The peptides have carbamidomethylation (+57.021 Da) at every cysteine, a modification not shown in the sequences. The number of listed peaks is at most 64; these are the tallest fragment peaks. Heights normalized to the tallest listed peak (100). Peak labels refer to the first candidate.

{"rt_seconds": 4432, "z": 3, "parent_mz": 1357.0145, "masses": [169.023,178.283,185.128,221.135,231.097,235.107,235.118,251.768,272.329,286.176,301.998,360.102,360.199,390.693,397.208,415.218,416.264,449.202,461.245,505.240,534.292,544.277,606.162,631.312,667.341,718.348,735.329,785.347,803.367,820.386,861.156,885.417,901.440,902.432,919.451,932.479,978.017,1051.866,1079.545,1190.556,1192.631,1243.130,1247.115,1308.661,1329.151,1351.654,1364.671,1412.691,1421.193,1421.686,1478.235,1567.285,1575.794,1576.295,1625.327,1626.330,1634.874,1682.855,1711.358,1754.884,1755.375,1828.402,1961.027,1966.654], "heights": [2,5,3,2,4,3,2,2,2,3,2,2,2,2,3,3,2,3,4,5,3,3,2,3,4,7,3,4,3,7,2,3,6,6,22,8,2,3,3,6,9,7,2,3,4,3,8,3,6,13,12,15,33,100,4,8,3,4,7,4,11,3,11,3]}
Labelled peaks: 1576.295: y29^2+i; 1575.794: y29^2; 919.451: b9; 1567.285: y29-NH3^2; 1421.686: y26^2+i; 1961.027: y17; 1192.631: y10; 932.479: y8; 718.348: y6; 820.386: b8; 902.432: b9-NH3; 1421.193: y26^2; 901.440: b9-H2O; 461.245: y4; 1625.327: y30^2; 1079.545: y9; 415.218: b4; 1634.874: y14; 397.208: b4-H2O; 185.128: b2; 544.277: b5-H2O; 449.202: int ATEF; 631.312: b6-H2O; 286.176: b3; 360.199: y3
Leading candidate: LATEFSGNVPVLNAGDGSNQHPTQTLLDLFTIQETQGR
Estimated probability: 0.90
PTMs: none | Molecular formula: C176H278N50O61 | Monoisotopic mass: 4068.0189 Da | Error: +0.7 ppm | Backbone bonds with an ion: 14 of 37

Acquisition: The sample under study is from Escherichia coli. Sample conditions: material: Fanconi anaemia monoubiquitin ligase complex; extract: SCX fractionation; fraction: SCX 25 to 28. The enzyme used for digestion was trypsin. Acquisition was done on Q Exactive.